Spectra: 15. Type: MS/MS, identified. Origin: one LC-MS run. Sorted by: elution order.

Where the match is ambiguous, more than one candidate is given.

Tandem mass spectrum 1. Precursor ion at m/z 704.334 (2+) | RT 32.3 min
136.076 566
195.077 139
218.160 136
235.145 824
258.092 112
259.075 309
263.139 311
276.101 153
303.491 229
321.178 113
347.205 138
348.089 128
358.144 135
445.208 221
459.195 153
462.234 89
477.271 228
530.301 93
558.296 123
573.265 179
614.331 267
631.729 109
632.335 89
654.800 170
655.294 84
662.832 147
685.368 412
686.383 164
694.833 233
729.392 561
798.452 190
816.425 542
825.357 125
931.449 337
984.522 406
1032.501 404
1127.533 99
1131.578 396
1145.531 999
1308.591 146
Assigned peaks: 136.076 immonium Y; 235.145 a2; 263.139 b2; 321.178 y3; 348.089 int. C[+58.0055]GE; 477.271 y5; 573.265 y11++; 614.331 y6; 654.800 y12++; 685.368 y7; 798.452 y8; 984.522 y10; 1127.533 y11-H2O; 1145.531 y11; 1308.591 y12
Top hit: VYC[+58.0055]GEIAHGVSSK
Assignment confidence: highly likely, 90%
Another precursor seems to contribute: QM(ox)VTDSPGLDATR [z=2] - 276.101 b2; 347.205 y3; 462.234 y4; 632.335 y6; 729.392 y7; 816.425 y8; 931.449 y9; 1032.501 y10

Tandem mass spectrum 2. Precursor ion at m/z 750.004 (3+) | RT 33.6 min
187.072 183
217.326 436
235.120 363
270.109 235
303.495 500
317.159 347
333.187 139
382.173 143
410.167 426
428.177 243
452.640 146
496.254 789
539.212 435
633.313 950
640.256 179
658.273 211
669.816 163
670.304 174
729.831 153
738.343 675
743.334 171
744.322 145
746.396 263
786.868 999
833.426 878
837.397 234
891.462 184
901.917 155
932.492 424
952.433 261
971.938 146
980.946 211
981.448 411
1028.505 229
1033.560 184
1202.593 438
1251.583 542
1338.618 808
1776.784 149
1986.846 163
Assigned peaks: 187.072 b2; 235.120 int. PH; 270.109 b3-H2O; 317.159 y5++; 333.187 y3; 428.177 b5-H2O; 496.254 y4; 633.313 y5; 658.273 b7-H2O; 669.816 y12++; 729.831 y13-NH3++; 738.343 y13++; 744.322 precursor-NH3+++; 746.396 y6; 786.868 y14++; 833.426 y7; 837.397 y15++; 901.917 y16++; 932.492 y8; 952.433 y17++; 971.938 y18-H2O++; 980.946 y18++; 981.448 y18++ isotope; 1033.560 y9; 1251.583 y11; 1338.618 y12
Top hit: EGTGTETPHSGC[+58.0055]TVSLHYTGR
Assignment confidence: highly likely, 90%
Protein's organism: Drosophila melanogaster

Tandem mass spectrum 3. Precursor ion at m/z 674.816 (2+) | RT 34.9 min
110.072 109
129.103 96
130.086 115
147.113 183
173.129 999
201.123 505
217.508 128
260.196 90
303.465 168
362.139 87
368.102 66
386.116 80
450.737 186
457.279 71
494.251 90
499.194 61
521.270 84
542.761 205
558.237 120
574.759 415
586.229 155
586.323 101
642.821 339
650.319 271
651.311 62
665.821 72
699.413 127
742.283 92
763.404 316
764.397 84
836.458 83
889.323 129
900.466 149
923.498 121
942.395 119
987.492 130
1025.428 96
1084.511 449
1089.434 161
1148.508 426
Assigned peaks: 110.072 immonium H; 129.103 y1-H2O; 130.086 y1-NH3; 147.113 y1; 173.129 a2; 201.123 b2; 260.196 y2; 362.139 b3; 368.102 int. C[+58.0055]SH-H2O; 386.116 int. C[+58.0055]SH; 450.737 y7++; 457.279 y4-CH4SO; 494.251 y8++; 499.194 int. C[+58.0055]SHI; 521.270 y4; 542.761 y9-CH4SO++; 558.237 a5; 574.759 y9++; 586.229 b5; 586.323 y5-CH4SO; 642.821 precursor-CH4SO++; 650.319 y5; 763.404 y6; 836.458 y7-CH4SO; 900.466 y7; 923.498 y8-CH4SO; 942.395 b8; 987.492 y8; 1084.511 y9-CH4SO; 1089.434 b9; 1148.508 y9
Top hit: TVC[+58.0055]SHIENM[+15.9949]IK
Assignment confidence: highly likely, 90%
Protein's organism: Drosophila melanogaster

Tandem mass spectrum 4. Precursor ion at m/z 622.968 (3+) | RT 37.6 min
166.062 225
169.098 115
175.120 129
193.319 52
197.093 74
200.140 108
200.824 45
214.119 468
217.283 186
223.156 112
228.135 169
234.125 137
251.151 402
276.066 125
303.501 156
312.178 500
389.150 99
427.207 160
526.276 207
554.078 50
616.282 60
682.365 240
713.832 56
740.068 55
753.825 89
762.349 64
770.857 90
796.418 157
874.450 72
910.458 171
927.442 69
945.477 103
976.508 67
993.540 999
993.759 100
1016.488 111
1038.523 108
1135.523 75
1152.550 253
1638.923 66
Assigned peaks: 175.120 y1; 197.093 b2-NH3; 200.140 int. NI-CO; 214.119 b2; 228.135 int. NI; 276.066 int. NC[+58.0055]; 312.178 y2; 389.150 int. INC[+58.0055]; 427.207 y3; 526.276 y4; 682.365 y6; 713.832 y12++; 762.349 y13-NH3++; 770.857 y13++; 796.418 y7; 910.458 y8; 1038.523 y9; 1135.523 y10-NH3; 1152.550 y10
Top hit: VNINC[+58.0055]INQNNGVVDHR
Assignment confidence: highly likely, 90%
Protein's organism: Drosophila melanogaster

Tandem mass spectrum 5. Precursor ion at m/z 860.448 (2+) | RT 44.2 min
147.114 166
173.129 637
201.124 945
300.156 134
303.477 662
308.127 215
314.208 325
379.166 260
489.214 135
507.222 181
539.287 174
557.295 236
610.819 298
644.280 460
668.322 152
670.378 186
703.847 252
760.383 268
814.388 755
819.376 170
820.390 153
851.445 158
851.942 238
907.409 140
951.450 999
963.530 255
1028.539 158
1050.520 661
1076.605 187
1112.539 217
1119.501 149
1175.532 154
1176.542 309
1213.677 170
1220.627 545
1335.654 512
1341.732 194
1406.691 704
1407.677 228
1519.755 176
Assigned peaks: 147.114 y1; 173.129 a2; 201.124 b2; 300.156 int. IAD; 308.127 y2; 314.208 b3; 379.166 y3; 489.214 y4-H2O; 507.222 y4; 539.287 b6-H2O; 557.295 b6; 610.819 y11++; 644.280 y5; 668.322 y12++; 670.378 b7; 703.847 y13++; 760.383 y14++; 814.388 y7; 851.445 precursor-H2O++; 851.942 precursor-NH3++; 951.450 y8; 963.530 b10; 1050.520 y9; 1076.605 b11; 1213.677 b12; 1220.627 y11; 1335.654 y12; 1341.732 b13; 1406.691 y13; 1519.755 y14
Top hit: SLIADGLVHGIHQAC[+58.0055]K
Assignment confidence: highly likely, 90%
Protein's organism: Drosophila melanogaster

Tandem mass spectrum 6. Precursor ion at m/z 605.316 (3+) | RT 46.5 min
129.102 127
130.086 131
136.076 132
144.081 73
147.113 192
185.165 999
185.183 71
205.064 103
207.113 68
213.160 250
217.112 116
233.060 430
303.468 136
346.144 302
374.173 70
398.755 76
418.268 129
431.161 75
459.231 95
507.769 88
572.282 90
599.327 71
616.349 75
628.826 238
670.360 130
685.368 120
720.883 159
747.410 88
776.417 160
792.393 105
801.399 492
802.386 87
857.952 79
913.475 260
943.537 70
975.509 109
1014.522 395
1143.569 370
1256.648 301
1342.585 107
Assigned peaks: 129.102 y1-H2O; 130.086 y1-NH3; 147.113 y1; 185.165 a2; 205.064 int. C[+58.0055]A-CO; 213.160 b2; 233.060 int. C[+58.0055]A; 346.144 int. IC[+58.0055]A; 374.173 b3; 418.268 y4; 459.231 int. IC[+58.0055]AI; 507.769 y9++; 572.282 y10++; 628.826 y11++; 685.368 y12++; 720.883 y13++; 776.417 y7; 792.393 y14-H2O++; 801.399 y14++; 857.952 y15++; 913.475 y8; 1014.522 y9; 1143.569 y10; 1256.648 y11
Top hit: VIC[+58.0055]AILETHQTETGIK
Assignment confidence: highly likely, 90%
Protein's organism: Drosophila melanogaster

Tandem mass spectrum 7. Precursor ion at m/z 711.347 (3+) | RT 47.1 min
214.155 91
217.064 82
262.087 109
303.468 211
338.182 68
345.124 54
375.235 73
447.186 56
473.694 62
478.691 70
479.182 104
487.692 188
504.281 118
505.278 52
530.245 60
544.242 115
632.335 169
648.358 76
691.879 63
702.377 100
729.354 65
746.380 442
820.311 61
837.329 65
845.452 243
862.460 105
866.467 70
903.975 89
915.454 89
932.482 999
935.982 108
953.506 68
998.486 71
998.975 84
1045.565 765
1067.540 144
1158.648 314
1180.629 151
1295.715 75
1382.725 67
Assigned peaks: 262.087 b2; 338.182 int. ISH; 345.124 b3-CH4SO; 375.235 y3; 478.691 b8-H2O++; 479.182 b8-NH3++; 487.692 b8++; 504.281 y4; 544.242 b9++; 632.335 y5; 648.358 y11++; 691.879 y12++; 729.354 y6-NH3; 746.380 y6; 820.311 b7-NH3; 837.329 b7; 845.452 y7; 862.460 y15++; 903.975 y16-CH4SO++; 915.454 y8-NH3; 932.482 y8; 935.982 y16++; 1045.565 y9; 1158.648 y10; 1295.715 y11; 1382.725 y12
Top hit: M(ox)NM(ox)NNISHLLSVNQELSR
Assignment confidence: almost certain, 99%
Modifications: oxidation on M1 and oxidation on M3

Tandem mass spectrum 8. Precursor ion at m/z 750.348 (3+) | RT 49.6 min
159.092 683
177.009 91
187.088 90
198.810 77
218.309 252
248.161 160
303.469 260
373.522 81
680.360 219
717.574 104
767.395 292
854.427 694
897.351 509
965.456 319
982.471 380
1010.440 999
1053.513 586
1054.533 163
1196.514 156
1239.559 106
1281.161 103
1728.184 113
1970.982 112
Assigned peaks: 159.092 immonium W; 248.161 y2; 680.360 y6; 767.395 y7; 854.427 y8; 897.351 b9; 965.456 y9-NH3; 982.471 y9; 1010.440 b10; 1053.513 y10; 1196.514 b11
Top hit: AC[+58.0055]IAGHDGNIWAQSSGFEVTK
Assignment confidence: highly likely, 90%
Protein's organism: Drosophila melanogaster

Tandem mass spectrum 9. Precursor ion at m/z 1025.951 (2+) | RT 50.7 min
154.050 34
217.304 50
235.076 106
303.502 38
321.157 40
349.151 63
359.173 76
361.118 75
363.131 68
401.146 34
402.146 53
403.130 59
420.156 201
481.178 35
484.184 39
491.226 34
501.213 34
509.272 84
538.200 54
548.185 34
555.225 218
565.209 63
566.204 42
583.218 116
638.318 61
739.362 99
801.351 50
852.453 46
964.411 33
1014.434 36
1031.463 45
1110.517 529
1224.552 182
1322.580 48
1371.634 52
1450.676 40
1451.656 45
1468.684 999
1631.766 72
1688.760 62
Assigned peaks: 235.076 b2; 349.151 int. QGY; 359.173 int. PFN; 363.131 b3; 402.146 b4-H2O; 403.130 b4-NH3; 420.156 b4; 509.272 y4; 555.225 a5; 565.209 b5-H2O; 583.218 b5; 638.318 y5; 739.362 y6; 852.453 y7; 1110.517 y9; 1224.552 y10; 1371.634 y11; 1450.676 y12-H2O; 1451.656 y12-NH3; 1468.684 y12; 1631.766 y13; 1688.760 y14
Top hit: SM[+15.9949]QGYPFNPC[+58.0055]LTEAQYK
Assignment confidence: highly likely, 90%
Protein's organism: Drosophila melanogaster

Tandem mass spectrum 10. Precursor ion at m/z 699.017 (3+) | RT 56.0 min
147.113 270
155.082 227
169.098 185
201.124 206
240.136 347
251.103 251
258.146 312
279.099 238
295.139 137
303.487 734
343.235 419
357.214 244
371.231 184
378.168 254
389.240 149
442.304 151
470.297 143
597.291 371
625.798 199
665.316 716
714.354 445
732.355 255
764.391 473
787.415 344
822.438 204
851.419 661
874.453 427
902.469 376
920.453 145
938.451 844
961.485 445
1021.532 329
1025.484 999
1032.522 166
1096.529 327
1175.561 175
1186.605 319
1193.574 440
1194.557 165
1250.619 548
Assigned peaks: 147.113 y1; 155.082 int. GP; 169.098 int. PA; 201.124 b2; 240.136 b3-H2O; 258.146 b3; 343.235 a4; 357.214 int. SGIV; 371.231 b4; 389.240 y3; 442.304 a5; 470.297 b5; 597.291 y11++; 625.798 y12++; 665.316 y5; 714.354 b7-H2O; 732.355 b7; 764.391 y6; 851.419 y7; 874.453 y8-CH4SO; 902.469 b9; 920.453 y8-H2O; 938.451 y8; 961.485 y9-CH4SO; 1025.484 y9; 1032.522 y10-CH4SO; 1096.529 y10; 1175.561 y11-H2O; 1186.605 y12-CH4SO; 1193.574 y11
Top hit: LSGIVC[+58.0055]TIGPASSSVEM[+15.9949]LEK
Assignment confidence: highly likely, 90%
Protein's organism: Drosophila melanogaster

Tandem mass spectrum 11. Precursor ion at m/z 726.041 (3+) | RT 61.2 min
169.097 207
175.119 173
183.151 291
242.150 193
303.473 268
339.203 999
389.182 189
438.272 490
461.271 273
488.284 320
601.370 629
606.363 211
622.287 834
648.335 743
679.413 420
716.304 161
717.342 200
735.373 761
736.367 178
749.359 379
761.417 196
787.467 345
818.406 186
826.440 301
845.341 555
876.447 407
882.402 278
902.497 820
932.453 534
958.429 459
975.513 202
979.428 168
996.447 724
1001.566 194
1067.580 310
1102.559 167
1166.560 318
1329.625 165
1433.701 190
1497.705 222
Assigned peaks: 169.097 int. PA; 242.150 b3; 339.203 b4; 389.182 int. PAYG; 438.272 int. PIQV; 461.271 y5; 606.363 int. PIQVPA; 622.287 y6; 679.413 b7; 735.373 y7; 749.359 y14++; 818.406 y8-CH4SO; 882.402 y8; 932.453 y9-CH4SO; 979.428 y9-NH3; 996.447 y9; 1067.580 b11; 1102.559 y11-CH4SO; 1166.560 y11; 1329.625 y12; 1433.701 y14-CH4SO; 1497.705 y14
Top hit: AGLPIQVPAYGINM[+15.9949]LC[+58.0055]GSGLK
Assignment confidence: highly likely, 90%

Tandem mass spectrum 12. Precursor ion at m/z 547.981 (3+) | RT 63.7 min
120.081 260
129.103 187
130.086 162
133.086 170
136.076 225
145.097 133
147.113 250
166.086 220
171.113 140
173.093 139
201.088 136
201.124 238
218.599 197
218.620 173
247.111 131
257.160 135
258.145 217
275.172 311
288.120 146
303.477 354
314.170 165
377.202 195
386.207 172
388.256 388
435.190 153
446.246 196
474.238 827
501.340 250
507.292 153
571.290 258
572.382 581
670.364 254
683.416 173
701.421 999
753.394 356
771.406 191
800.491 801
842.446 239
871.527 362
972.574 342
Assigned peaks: 129.103 y1-H2O; 130.086 y1-NH3; 145.097 int. TA-CO; 147.113 y1; 171.113 int. GL; 173.093 int. TA; 201.088 int. EA; 201.124 int. VT; 247.111 b2; 257.160 y2-H2O; 258.145 y2-NH3; 275.172 y2; 314.170 int. EAL; 388.256 y3; 446.246 a5; 474.238 b5; 501.340 y4; 507.292 b6-CH4SO; 571.290 b6; 572.382 y5; 670.364 b7; 683.416 y6-H2O; 701.421 y6; 753.394 b8-H2O; 771.406 b8; 800.491 y7; 842.446 b9; 871.527 y8; 972.574 y9
Top hit: VM(ox)GLGPVTAVEALLQK
Assignment confidence: almost certain, 99%
Modifications: oxidation on M2

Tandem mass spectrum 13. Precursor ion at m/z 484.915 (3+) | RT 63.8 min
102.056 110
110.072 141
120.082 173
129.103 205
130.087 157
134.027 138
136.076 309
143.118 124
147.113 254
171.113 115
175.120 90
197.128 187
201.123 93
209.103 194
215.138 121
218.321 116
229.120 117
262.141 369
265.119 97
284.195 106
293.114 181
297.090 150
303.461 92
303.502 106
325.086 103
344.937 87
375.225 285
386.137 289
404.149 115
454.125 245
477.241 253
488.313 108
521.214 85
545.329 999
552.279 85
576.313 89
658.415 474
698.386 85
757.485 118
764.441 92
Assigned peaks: 102.056 a1; 129.103 y1-H2O; 130.087 y1-NH3; 136.076 immonium Y; 143.118 int. LG-CO; 147.113 y1; 171.113 int. LG; 201.123 int. EV-CO; 215.138 a2; 229.120 int. EV; 262.141 y2; 265.119 int. YE-CO; 284.195 int. LGL; 293.114 int. YE; 297.090 int. C[+58.0055]Y-CO; 325.086 int. C[+58.0055]Y; 375.225 y3; 386.137 b3-H2O; 404.149 b3; 488.313 y4; 545.329 y5; 658.415 y6; 757.485 y7
Top hit: EIC[+58.0055]YEVLGLLDK
Assignment confidence: highly likely, 90%

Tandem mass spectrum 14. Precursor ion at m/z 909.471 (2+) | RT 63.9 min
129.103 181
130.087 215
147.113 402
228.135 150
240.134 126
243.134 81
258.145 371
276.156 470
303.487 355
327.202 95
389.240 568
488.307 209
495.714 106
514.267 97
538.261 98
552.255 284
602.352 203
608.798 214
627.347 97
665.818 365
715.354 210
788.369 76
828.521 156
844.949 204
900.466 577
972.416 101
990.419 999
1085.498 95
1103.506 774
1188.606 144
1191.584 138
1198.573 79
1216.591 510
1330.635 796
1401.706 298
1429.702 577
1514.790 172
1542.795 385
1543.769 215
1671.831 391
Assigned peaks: 129.103 y1-H2O; 130.087 y1-NH3; 147.113 y1; 228.135 int. LN; 243.134 b2; 258.145 y2-H2O; 276.156 y2; 327.202 int. LNV; 389.240 y3; 488.307 y4; 495.714 b8++; 514.267 b4; 552.255 b9++; 602.352 y5; 608.798 b10++; 627.347 b5; 665.818 b11++; 715.354 b12++; 788.369 b6; 828.521 y7; 844.949 y14++; 900.466 precursor-H2O++; 972.416 b8-H2O; 990.419 b8; 1085.498 b9-H2O; 1103.506 b9; 1191.584 y10; 1198.573 b10-H2O; 1216.591 b10; 1330.635 b11; 1401.706 y12-H2O; 1429.702 b12; 1514.790 a13; 1542.795 b13; 1671.831 b14
Top hit: ELRDIC[+58.0055]SDILNVLEK
Assignment confidence: highly likely, 90%

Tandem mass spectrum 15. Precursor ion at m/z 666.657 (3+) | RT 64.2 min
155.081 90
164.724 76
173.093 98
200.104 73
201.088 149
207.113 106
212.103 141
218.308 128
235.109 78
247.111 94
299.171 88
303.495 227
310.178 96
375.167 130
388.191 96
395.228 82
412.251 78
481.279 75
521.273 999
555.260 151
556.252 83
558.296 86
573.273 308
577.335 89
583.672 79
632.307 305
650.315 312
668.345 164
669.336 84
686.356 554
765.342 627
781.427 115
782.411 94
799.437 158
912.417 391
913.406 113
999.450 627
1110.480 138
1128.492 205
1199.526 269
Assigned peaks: 173.093 int. AE-CO; 200.104 b2; 201.088 int. AE; 207.113 int. SF-CO; 212.103 int. PN; 235.109 int. SF; 299.171 b3; 310.178 y2; 375.167 int. PNY; 388.191 int. LC[+58.0055]I; 395.228 b4-NH3; 412.251 b4; 521.273 y4; 555.260 b5-H2O; 556.252 b5-NH3; 573.273 b5; 632.307 y5-H2O; 650.315 y5; 668.345 b6-H2O; 669.336 b6-NH3; 686.356 b6; 765.342 y6; 781.427 b7-H2O; 782.411 b7-NH3; 799.437 b7; 912.417 y7; 999.450 y8; 1110.480 y9-H2O; 1128.492 y9; 1199.526 y10
Top hit: QAVLC[+58.0055]ILAESFDEPNYK
Assignment confidence: highly likely, 90%
Protein's organism: Drosophila melanogaster

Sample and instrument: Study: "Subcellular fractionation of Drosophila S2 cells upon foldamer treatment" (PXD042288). The sample analysed here came from Drosophila melanogaster. Recorded for this sample: material: cultured cells; medium: Schneider's Drosophila medium; time: 48 h. The peptides come from proteins digested with trypsin. Which instrument and fragmentation? Q Exactive HF and HCD.